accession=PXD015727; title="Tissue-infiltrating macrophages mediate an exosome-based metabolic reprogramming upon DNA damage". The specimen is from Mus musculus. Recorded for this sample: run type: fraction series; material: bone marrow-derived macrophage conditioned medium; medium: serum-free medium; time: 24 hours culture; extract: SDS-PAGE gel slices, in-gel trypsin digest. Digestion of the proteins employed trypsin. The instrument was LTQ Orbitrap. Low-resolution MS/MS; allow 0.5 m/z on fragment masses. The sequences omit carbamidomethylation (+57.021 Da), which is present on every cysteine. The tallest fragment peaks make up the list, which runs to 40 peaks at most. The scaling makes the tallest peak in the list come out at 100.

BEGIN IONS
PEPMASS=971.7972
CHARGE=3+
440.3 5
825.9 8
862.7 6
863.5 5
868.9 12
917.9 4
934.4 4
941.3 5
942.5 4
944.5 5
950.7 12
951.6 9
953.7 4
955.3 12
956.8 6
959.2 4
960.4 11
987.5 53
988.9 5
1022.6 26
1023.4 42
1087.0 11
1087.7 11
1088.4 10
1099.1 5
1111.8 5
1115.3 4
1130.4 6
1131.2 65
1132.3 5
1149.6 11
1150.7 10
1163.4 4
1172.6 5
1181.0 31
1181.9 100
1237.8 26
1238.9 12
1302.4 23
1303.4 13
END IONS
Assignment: YFEITSEAPFLHYLSM[+15.9949]FSSKESQR (strong, 90%)
Modified residues: oxidation on M16 | Calculated monoisotopic mass: 2912.3691 Da | Mass error: +0.2 ppm | Intensity explained: 22% | Bond coverage: 7 of 23 | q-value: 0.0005 | Species: Mus musculus | Stretches of unproven order: Y1-F2, T5-S6, P9-S15, M16-R24
Fragment matches:
y9: 1115.3
y17++: 1022.6
y18++: 1087.0
y20++: 1181.0
y21++: 1237.8
y22++: 1302.4
b3: 440.3
b8: 941.3